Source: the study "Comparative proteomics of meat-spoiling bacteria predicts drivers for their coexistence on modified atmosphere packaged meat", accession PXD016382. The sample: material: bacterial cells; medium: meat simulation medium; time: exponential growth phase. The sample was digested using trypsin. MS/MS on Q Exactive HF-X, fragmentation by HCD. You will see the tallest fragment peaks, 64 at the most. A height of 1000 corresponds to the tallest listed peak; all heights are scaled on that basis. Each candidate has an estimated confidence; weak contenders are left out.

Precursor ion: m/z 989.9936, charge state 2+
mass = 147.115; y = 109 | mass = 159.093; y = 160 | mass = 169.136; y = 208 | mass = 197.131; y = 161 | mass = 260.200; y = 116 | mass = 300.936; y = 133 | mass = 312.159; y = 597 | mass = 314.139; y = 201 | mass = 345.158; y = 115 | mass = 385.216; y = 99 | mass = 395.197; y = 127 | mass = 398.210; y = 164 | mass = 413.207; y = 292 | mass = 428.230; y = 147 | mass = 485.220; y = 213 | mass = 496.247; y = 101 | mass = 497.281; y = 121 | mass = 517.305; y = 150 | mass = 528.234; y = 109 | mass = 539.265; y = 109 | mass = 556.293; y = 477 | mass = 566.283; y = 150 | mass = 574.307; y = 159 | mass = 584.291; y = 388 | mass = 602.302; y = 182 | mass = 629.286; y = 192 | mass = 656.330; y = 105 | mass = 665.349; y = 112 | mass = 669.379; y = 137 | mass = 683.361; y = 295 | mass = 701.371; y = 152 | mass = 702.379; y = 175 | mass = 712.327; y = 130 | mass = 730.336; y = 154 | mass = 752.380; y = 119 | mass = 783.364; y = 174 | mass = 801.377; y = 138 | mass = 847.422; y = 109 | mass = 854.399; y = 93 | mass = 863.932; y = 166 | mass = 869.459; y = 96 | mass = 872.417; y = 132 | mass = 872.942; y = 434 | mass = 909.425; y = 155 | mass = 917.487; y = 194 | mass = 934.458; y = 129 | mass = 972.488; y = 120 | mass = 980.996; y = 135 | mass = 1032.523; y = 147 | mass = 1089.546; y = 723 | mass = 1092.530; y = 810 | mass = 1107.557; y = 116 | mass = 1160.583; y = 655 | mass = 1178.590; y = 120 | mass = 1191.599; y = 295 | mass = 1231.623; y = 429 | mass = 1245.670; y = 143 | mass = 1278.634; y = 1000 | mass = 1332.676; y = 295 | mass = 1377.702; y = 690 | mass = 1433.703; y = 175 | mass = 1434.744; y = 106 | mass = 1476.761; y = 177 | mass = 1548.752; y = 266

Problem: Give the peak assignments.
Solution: y1 +K (147.115) | y2 +L (260.200) | y4 +QE (517.305) | y7 +TND (847.422) | y8 +S (934.458) | y9^2+ +G (496.247) | y10 +T (1092.530) | y11 +V (1191.599) | y12 +S (1278.634) | y13 +V (1377.702) | y14 +V (1476.761) | b3 +WGT (345.158) | b6 +GTV (602.302) | b7 +V (701.371) | b5-H2O (485.220) | b6-H2O (584.291) | b7-H2O (683.361) | b9-H2O (869.459) | a6 (574.307) | prec-H2O^2+ (980.996) | imm. W (159.093)

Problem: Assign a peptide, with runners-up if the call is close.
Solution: WGTGTVVSVTGSTNDQELK, highly likely

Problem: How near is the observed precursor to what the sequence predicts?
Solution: With a calculated m/z of 989.9895, the error comes to +4.2 ppm.

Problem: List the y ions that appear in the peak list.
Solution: y1, y2, y4, y7, y8, y9, y10, y11, y12, y13 and y14.

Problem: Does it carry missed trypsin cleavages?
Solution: There are none.